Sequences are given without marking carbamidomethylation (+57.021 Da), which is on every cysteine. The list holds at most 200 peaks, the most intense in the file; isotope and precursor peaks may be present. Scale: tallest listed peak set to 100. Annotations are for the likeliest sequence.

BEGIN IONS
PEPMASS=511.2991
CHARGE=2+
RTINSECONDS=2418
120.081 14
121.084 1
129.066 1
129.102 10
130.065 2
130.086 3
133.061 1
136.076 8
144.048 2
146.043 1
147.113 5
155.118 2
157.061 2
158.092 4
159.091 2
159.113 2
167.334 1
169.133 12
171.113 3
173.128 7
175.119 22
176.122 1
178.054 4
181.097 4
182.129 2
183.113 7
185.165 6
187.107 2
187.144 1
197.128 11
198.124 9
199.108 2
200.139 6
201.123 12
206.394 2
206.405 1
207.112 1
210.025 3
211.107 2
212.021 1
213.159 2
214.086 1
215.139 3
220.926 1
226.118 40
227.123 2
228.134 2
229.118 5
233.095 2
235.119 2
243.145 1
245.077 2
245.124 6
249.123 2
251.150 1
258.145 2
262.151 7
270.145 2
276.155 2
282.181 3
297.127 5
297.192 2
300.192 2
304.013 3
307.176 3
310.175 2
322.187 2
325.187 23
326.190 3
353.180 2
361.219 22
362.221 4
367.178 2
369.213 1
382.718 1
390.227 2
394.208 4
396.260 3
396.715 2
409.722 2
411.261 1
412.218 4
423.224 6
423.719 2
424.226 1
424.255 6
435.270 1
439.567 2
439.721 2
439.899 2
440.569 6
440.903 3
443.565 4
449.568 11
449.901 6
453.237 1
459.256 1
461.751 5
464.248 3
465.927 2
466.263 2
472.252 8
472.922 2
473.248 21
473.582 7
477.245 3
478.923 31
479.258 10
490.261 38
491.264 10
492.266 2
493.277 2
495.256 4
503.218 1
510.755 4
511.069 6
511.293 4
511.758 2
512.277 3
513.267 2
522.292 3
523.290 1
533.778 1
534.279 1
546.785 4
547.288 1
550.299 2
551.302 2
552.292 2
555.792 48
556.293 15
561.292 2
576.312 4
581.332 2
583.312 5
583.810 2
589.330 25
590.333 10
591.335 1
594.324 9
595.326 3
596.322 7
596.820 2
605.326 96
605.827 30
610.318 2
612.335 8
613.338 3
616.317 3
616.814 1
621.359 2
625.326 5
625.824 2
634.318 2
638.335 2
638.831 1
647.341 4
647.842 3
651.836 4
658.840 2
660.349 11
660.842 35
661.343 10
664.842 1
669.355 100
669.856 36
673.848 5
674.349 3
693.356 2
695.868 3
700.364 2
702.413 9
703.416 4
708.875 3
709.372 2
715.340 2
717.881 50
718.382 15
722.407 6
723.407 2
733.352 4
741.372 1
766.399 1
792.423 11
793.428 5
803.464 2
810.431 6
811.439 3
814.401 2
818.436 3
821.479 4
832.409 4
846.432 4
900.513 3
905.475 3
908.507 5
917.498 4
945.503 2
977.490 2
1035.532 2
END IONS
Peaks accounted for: 147.113 y1, 276.155 y2, 423.224 y3, 522.292 y4, 621.359 y5, 722.407 y6, 821.479 y7, 908.507 y8, 201.123 b2, 300.192 b3, 129.102 y1-H2O, 130.086 y1-NH3, 258.145 y2-H2O, 803.464 y7-H2O, 183.113 b2-H2O, 282.181 b3-H2O, 173.128 a2, 120.081 imm F, 121.084 imm F 13C, 424.226 y3 13C, 523.290 y4 13C, 723.407 y6 13C
Sequence: LSVTVVFEK 90%
Formula: C48H80N10O14; Error: -1.9 ppm; Share of listed intensity explained: 8%; Bonds covered: 8 of 8; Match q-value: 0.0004; Protein: NACHT, LRR and PYD domains-containing protein 14 (NLRP14, Q86W24); Position in protein: 633-641; Taxon: Homo sapiens; Stretches of unproven order: none

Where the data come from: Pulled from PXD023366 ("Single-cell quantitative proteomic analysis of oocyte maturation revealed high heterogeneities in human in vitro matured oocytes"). Derived from Homo sapiens. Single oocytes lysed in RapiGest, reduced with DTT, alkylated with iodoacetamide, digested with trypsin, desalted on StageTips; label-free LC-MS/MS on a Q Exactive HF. Conditions of this sample: material: oocyte (single cell); time: germinal vesicle stage; treatment: none (immature). Digested with trypsin. Acquisition: HCD on Q Exactive HF.